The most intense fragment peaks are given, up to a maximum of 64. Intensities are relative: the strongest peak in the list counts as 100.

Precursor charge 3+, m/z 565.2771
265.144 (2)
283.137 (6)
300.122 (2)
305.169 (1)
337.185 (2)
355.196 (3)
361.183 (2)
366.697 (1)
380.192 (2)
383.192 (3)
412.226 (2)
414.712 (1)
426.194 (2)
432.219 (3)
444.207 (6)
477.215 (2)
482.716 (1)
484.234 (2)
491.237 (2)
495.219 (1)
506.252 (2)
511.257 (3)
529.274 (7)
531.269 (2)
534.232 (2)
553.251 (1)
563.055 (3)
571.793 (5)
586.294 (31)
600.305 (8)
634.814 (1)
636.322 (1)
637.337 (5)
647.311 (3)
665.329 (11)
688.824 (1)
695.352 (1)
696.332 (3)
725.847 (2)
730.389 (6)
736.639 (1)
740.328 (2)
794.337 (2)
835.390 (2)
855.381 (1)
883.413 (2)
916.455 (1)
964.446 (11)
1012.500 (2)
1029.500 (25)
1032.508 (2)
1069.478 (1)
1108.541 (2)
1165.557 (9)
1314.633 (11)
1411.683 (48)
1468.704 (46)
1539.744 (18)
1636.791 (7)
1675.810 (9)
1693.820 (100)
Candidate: ADLN(deam)HLGALGSDNPGNK
Confidence: 0.35
Close rivals: none
Assigned peaks:
- y(5)++, 265.14
- y(11)-H2O++, 506.25
- y(5)+, 529.27
- b(5)-H2O+, 534.23
- y(12)++, 571.79
- a(6)+, 637.34
- b(6)-H2O+, 647.31
- b(6)+, 665.33
- b(14)++, 688.82
- y(9)-H2O+, 883.41
- y(11)+, 1029.50
- b(11)-H2O+, 1032.51
- b(12)+, 1165.56
- parent+, 1693.82

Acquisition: Source species: Homo sapiens. Digestion: trypsin. Data acquired on timsTOF Pro. Processing: isotope clusters collapsed and converted to charge 1; other peaks left as measured.